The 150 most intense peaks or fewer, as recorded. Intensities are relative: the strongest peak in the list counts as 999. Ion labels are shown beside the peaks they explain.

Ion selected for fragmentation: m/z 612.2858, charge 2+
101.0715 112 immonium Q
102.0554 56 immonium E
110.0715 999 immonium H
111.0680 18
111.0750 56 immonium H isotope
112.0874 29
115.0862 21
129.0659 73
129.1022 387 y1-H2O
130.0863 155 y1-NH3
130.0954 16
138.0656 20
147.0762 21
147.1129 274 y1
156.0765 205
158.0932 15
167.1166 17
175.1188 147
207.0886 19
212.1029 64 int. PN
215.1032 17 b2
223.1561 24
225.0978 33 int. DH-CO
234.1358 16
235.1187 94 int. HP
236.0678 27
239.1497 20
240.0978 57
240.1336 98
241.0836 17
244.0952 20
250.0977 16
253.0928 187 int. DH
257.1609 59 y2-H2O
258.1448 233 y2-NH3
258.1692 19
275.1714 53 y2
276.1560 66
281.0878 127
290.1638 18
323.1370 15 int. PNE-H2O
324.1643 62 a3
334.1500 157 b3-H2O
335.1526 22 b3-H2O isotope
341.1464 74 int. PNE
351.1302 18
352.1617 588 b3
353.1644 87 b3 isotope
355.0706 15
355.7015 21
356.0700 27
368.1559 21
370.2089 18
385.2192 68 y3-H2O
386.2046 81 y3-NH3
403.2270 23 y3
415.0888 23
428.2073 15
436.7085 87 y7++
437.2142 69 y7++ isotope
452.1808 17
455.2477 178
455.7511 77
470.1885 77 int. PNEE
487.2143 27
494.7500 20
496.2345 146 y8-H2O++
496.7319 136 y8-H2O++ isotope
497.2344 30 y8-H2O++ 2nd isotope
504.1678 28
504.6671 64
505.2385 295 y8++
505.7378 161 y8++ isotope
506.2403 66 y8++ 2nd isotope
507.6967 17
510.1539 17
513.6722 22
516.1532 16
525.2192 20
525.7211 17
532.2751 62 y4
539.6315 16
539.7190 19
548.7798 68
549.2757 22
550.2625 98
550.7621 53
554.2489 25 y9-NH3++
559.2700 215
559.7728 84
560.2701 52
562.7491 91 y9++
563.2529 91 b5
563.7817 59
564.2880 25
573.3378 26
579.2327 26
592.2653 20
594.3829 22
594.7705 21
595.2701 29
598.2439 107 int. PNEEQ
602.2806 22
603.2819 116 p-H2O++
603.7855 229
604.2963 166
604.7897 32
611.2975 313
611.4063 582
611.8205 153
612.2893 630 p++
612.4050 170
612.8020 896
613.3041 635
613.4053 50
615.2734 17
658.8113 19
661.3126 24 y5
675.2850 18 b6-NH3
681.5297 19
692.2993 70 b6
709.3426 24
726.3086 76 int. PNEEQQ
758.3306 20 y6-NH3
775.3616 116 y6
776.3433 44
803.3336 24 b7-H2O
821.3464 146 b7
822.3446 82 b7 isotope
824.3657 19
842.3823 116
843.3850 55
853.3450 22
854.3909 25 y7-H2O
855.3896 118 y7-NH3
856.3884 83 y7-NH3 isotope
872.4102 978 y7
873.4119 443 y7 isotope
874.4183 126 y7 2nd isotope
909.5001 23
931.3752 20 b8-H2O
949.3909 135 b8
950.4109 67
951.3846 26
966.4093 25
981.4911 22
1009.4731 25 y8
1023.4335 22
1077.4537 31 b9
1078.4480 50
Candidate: VDHPNEEQQK
Confidence in the match: 99%
Other candidates: none
Modifications: none | Formula: C50H78N16O20 | Intensity explained: 57% | Backbone bonds with an ion: 9 of 9 | Neutral mass: 1222.557 Da

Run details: Species sampled: Homo sapiens. Experimental condition: material: cell line; strain: DOV13. Cleaved with trypsin. Fragmentation mode: HCD.